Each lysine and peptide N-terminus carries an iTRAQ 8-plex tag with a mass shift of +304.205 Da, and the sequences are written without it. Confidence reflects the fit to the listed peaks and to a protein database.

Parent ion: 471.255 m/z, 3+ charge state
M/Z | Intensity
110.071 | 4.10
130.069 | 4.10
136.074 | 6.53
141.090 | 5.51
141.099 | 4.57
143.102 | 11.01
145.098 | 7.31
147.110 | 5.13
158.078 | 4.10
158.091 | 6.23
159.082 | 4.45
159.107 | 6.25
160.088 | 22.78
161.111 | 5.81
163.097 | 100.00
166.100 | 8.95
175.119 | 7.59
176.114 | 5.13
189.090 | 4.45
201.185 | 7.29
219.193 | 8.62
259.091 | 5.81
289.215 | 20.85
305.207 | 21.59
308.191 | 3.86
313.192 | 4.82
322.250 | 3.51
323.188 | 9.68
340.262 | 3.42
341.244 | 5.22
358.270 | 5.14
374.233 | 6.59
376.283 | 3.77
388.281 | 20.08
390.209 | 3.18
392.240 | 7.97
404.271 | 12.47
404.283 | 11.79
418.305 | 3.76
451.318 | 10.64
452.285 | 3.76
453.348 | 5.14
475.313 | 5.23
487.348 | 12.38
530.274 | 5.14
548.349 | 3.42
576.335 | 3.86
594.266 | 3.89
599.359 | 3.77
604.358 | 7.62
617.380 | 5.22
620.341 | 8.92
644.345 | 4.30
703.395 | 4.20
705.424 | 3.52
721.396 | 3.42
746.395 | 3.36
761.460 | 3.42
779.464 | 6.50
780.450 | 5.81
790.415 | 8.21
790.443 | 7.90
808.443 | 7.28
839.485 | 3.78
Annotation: 604.358 (b3), 175.119 (y1), 158.091 (y1-NH3), 475.313 (b2), 594.266 (y5), 418.305 (b1), 390.209 (y3)
Proposed peptide: IGETLGM(ox)SQR (90%)
PTMs: oxidation on M7; Molecular formula: C51[13C]7H102N17[15N]O20S; Explained intensity: 7%; Cleavages seen: 6 of 9; Source protein: Indolepyruvate oxidoreductase subunit B (TEU_00955, A0A097QRC0); Residues: 35-44; Organism: Thermococcus eurythermalis; Stretches of unproven order: T4-L5, G6-M7, S8-Q9

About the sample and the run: Biological source: Thermococcus eurythermalis. Quantitative proteomics of the hyperthermophilic, piezophilic archaeon Thermococcus eurythermalis A501 under extreme stresses, here high hydrostatic pressure. Cells grown at 40 MPa (at 85°C and 95°C) were compared with the optimal condition (85°C, pH 7, 2.3% NaCl, 10 MPa), using quadruplicate cultures and 8-plex iTRAQ labelling. The sample: strain: A501; material: cells; medium: Thermococcales rich medium; genome: CP008887-CP008888. Digestion: trypsin. The instrument was TripleTOF 5600.